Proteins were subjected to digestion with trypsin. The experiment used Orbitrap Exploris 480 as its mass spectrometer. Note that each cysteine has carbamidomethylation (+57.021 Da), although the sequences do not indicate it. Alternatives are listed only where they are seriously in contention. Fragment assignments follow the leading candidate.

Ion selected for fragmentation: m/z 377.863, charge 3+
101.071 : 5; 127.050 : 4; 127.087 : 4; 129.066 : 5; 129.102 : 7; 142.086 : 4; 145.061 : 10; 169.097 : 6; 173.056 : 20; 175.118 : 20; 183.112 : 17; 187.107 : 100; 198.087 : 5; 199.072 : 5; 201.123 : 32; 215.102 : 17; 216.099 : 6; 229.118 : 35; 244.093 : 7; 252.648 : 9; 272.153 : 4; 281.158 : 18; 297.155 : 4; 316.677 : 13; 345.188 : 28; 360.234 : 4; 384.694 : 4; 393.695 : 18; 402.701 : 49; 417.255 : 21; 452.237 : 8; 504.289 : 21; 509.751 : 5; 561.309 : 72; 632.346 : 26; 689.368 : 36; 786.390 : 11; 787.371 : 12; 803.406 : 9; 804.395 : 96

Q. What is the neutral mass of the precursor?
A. 1130.567 Da, found by subtracting 1.00728 from the m/z and multiplying the difference by 3.

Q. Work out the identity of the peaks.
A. 175.118 y1 +R; 360.234 y3 +GK; 417.255 y4 +G; 504.289 y5 +S; 252.648 y5²⁺; 561.309 y6 +G; 281.158 y6²⁺; 632.346 y7 +A; 316.677 y7²⁺; 689.368 y8 +G; 345.188 y8²⁺; 804.395 y9 +N(deam); 402.701 y9²⁺; 452.237 y10²⁺ +V; 509.751 y11²⁺ +D; 229.118 b2 +ID; 272.153 y6-H2O²⁺; 786.390 y9-H2O; 787.371 y9-NH3; 393.695 y9-H2O²⁺; 201.123 a2; 101.071 internal GA-CO; 127.050 internal GS-H2O; 129.066 internal GA; 145.061 internal GS; 173.056 internal N(deam)G; 187.107 internal DV-CO; 198.087 internal AGS-H2O; 215.102 internal DV; 216.099 internal AGS; 244.093 internal N(deam)GA

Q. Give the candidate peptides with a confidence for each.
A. IDVN(deam)GAGSGGKR - 0.99

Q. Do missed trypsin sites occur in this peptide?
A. 1 missed, following K11.